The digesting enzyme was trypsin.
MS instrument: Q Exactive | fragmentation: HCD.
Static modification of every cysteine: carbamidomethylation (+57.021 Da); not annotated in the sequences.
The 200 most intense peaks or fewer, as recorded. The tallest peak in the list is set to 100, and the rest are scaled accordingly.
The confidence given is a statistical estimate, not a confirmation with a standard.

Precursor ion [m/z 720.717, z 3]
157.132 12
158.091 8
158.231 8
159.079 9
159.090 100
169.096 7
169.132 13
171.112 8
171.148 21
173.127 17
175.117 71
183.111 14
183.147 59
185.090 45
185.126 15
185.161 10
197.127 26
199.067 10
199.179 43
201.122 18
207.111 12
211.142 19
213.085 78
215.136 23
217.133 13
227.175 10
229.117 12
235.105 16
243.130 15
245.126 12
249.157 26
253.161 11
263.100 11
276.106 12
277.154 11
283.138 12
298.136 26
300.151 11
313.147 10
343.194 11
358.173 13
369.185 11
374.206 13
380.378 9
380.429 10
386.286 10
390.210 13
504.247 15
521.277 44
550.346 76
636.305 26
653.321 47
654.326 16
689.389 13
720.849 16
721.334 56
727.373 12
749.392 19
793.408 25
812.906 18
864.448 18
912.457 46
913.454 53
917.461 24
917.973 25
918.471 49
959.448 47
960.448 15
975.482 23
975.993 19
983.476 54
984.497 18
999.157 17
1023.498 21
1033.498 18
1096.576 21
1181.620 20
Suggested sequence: VTWPAEPVIALAYLDQFAR
Assignment confidence: 0.90
Next best: nothing close
Modified residues: none
Formula: C103H154N24O27
Monoisotopic mass: 2159.1415 Da
Bond coverage: 8 of 18
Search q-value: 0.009
Neutral mass: 2159.129 Da
Order not fixed by the main ion series: V1-T2, W3-A10, Q16-A18
Peak assignments: 175.117 [y1]; 521.277 [y4]; 636.305 [y5]; 749.392 [y6]; 912.457 [y7]; 983.476 [y8]; 1096.576 [y9]; 201.122 [b2]; 158.091 [y1-NH3]; 504.247 [y4-NH3]; 183.111 [b2-H2O]; 369.185 [b3-H2O]; 173.127 [a2]; 298.136 [internal PAE]; 159.090 [immonium W]; 913.454 [y7 13C]